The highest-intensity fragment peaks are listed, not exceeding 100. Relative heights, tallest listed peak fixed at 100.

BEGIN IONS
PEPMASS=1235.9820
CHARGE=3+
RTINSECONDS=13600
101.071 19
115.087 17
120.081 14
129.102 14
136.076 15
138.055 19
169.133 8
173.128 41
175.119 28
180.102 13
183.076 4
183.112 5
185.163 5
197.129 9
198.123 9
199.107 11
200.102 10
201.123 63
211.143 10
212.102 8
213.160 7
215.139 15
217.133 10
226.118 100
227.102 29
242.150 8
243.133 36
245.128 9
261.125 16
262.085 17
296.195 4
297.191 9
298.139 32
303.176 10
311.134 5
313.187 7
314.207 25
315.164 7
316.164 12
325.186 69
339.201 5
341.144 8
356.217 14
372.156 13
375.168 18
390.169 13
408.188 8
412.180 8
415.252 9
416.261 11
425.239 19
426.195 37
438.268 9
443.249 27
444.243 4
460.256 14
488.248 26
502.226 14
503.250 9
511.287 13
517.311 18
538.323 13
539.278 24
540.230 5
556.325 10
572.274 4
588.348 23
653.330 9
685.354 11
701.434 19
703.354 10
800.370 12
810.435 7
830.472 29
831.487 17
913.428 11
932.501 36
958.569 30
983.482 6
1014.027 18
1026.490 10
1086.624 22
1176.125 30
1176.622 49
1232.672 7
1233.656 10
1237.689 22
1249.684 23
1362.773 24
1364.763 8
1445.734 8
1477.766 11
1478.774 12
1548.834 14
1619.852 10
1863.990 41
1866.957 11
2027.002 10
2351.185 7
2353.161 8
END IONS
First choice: TVLELM(+15.99)NPEAQLPQVYPFAADLYQKELATLQR
Estimated probability: 99%
PTMs: oxidation on M6
Theoretical neutral mass: 3704.9124 Da
Precursor error: +3.2 ppm
From protein: Ras GTPase-activating-like protein IQGAP1 (IQGAP1, P46940)
Organism: Homo sapiens
Matched peaks:
101.071 → immonium Q
120.081 → immonium F
136.076 → immonium Y
173.128 → a2
175.119 → y1
183.112 → b2-H2O
201.123 → b2
296.195 → b3-H2O
298.139 → int. PEA
303.176 → y2
313.187 → int. AQL
314.207 → b3
316.164 → int. PFA
325.186 → int. PQV
339.201 → int. QLP
341.144 → int. NPE
356.217 → int. LEL
372.156 → int. ELM(+15.99)-H2O
375.168 → int. LM(+15.99)N
390.169 → int. ELM(+15.99)
408.188 → int. YPF
412.180 → int. NPEA
415.252 → a4
416.261 → y3
425.239 → b4-H2O
426.195 → int. PEAQ
438.268 → int. LPQV
443.249 → b4
488.248 → int. PQVY
502.226 → int. PFAAD
503.250 → int. LELM(+15.99)
517.311 → y4
538.323 → b5-H2O
539.278 → int. PEAQL
556.325 → b5
588.348 → y5
685.354 → b6-H2O
701.434 → y6
810.435 → y14++
830.472 → y7
932.501 → y16++
958.569 → y8
1014.027 → y17++
1026.490 → b9-NH3
1086.624 → y9
1176.125 → y20++
1176.622 → y20++ isotope
1232.672 → y21++
1249.684 → y10
1362.773 → y11
1548.834 → y13
1619.852 → y14
1863.990 → y16

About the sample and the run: This sample is of Homo sapiens origin. Sample conditions: material: peripheral blood mononuclear cells; treatment: inflammatory stimulation; extract: cytoplasmic protein fraction; method: Q Exactive, shotgun LC-MS/MS. Proteins were proteolysed with trypsin. Fragmentation method: HCD.